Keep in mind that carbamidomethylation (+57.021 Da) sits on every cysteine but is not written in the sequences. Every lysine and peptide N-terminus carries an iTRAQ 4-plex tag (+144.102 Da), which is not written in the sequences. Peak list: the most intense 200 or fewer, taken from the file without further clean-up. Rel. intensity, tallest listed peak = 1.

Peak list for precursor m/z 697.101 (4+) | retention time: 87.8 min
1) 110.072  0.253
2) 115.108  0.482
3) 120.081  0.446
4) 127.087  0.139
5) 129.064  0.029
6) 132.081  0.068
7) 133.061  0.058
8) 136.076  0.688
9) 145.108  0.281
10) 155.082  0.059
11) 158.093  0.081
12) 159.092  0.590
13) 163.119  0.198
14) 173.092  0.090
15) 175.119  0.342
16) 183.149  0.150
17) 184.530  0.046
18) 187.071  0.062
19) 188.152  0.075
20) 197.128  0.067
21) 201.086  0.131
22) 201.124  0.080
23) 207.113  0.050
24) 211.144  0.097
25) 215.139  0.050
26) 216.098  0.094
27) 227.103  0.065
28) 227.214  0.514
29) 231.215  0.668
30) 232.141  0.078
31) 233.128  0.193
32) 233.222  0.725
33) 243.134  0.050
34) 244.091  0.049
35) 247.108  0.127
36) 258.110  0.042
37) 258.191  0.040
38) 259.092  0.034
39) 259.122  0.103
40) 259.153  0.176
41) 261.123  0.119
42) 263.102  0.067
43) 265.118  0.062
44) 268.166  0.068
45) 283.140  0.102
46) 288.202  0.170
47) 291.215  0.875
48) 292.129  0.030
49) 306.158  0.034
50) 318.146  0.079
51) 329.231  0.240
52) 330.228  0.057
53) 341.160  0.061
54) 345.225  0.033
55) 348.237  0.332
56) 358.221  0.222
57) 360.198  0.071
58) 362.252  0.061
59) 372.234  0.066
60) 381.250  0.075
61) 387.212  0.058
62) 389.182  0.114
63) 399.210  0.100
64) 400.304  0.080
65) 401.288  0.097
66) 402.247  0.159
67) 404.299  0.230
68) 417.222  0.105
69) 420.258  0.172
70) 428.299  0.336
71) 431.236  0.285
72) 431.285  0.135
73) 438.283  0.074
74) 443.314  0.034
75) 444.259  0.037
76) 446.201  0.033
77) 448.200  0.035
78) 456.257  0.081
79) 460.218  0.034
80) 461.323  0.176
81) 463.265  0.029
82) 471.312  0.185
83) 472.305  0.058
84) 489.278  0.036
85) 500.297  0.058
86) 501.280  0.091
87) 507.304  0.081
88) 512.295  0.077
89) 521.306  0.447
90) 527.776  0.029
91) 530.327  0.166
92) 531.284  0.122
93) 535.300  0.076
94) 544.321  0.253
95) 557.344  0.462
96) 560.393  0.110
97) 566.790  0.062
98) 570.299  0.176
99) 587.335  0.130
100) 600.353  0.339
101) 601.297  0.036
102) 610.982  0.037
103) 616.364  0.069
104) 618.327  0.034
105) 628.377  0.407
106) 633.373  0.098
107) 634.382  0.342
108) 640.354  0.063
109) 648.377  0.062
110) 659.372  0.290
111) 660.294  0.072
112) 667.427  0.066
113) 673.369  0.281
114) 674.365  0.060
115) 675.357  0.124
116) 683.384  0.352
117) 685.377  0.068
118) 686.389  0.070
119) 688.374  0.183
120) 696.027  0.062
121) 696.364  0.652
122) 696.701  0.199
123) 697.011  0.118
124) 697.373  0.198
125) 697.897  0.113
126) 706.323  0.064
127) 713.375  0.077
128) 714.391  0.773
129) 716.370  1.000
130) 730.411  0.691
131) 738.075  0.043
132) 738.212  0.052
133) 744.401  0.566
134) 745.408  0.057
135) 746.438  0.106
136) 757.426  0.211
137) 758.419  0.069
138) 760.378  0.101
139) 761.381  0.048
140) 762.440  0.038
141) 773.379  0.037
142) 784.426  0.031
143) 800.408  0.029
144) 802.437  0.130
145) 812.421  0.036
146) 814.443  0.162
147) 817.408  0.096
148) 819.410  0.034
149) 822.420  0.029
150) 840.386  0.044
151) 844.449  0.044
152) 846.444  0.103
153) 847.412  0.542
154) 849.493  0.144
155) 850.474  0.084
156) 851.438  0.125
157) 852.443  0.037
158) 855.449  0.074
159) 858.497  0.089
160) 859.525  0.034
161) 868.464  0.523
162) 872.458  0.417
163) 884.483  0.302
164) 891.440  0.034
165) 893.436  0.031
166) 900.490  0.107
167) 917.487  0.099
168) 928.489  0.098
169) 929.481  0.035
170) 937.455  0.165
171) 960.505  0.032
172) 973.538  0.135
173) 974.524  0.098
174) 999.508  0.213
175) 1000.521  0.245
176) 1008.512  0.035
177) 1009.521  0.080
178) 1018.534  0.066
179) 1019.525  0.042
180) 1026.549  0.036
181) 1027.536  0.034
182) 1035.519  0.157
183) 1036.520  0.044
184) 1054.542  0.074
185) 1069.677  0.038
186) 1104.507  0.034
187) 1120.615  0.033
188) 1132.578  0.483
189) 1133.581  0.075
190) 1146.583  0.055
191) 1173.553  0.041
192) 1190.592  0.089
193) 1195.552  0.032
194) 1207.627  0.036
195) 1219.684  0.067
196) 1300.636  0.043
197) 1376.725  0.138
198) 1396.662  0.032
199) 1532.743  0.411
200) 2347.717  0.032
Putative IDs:
  NVLENPGWYTAYTPYQAEIAQGR	secure
PTMs: only the fixed ones | Calculated monoisotopic mass: 2784.3629 Da | Bonds covered: 16 of 22 | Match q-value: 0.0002 | Protein: Glycine dehydrogenase (decarboxylating) (gcvP, Q5F761) | Position in protein: 97-119 | Protein's organism: Neisseria gonorrhoeae | Measured neutral mass: 2784.375 Da | Stretches of unproven order: L3-E4, P6-G7, Y9-T13
Identified fragments: 115.108 reporter, 136.076 immonium Y, 145.108 cleaved tag, 158.093 y1-NH3, 159.092 immonium W, 175.119 y1, 232.141 y2, 259.153 b1, 330.228 a2, 341.160 int. PGW, 358.221 b2, 360.198 y3, 389.182 int. PYQ, 431.236 y4, 443.314 a3, 460.218 int. PYQA, 544.321 y5, 566.790 y10(2+), 600.353 b4, 673.369 y6, 714.391 b5, 744.401 y7, 745.408 y7+i, 851.438 b7-NH3, 852.443 b7-NH3+i, 868.464 b7, 872.458 y8, 1026.549 a8, 1035.519 y9, 1036.520 y9+i, 1054.542 b8, 1132.578 y10, 1133.581 y10+i, 1300.636 b10-H2O

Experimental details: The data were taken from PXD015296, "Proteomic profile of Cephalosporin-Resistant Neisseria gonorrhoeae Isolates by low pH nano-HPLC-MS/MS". Sample source (organism): Neisseria gonorrhoeae. Conditions of this sample: material: cells; medium: GC agar; time: 20 h growth; extract: whole-cell lysate, tryptic peptides; itraq channels: reference strain ATCC 49226 (114) and three cephalosporin-resistant clinical isolates (115, 116, 117). Peptides were generated by digestion with trypsin. The instrument used was Q Exactive.